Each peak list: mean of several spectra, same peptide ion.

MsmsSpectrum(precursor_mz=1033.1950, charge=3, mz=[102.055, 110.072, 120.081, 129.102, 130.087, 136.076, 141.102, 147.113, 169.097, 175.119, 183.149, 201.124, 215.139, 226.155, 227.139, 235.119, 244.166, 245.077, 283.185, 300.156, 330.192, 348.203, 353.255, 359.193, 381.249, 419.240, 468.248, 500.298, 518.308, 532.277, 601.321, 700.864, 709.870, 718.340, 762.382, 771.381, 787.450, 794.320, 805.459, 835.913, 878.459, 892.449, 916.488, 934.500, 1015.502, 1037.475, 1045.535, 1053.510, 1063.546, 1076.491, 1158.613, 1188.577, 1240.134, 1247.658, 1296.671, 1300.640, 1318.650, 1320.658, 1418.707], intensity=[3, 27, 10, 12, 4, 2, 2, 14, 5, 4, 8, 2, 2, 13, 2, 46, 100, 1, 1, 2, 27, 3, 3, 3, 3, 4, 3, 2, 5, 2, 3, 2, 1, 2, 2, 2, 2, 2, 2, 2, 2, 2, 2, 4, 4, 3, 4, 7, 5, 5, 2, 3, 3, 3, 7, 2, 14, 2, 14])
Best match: HPLAVSSLEELANGTFLPAIGEIDELDPK + a sodium ion in place of a proton (+21.982 Da) (site open) - secure
Protein's organism: Escherichia coli
Assignments: 102.055 [imm E] | 110.072 [imm H] | 120.081 [imm F] | 129.102 [y1-H2O] | 130.087 [y1-NH3] | 141.102 [int. PA-CO] | 147.113 [y1] | 169.097 [int. PA] | 201.124 [int. SL] | 226.155 [y2-H2O] | 227.139 [y2-NH3] | 235.119 [b2] | 244.166 [y2] | 245.077 [int. DE] | 330.192 [b3-H2O] | 348.203 [b3] | 359.193 [y3] | 381.249 [int. PLAV] | 419.240 [b4] | 500.298 [b5-H2O] | 518.308 [b5] | 532.277 [b10²⁺] | 601.321 [y5] | 700.864 [b14-H2O²⁺] | 709.870 [b14²⁺] | 787.450 [b8-H2O] | 805.459 [b8] | 916.488 [b9-H2O] | 934.500 [b9] | 1037.475 [y9] | 1045.535 [b10-H2O] | 1063.546 [b10] | 1158.613 [b11-H2O] | 1240.134 [b24-H2O²⁺] | 1247.658 [b12] | 1300.640 [y12-H2O] | 1318.650 [y12]

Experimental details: Organism(s): Escherichia coli. Fragmentation | HCD.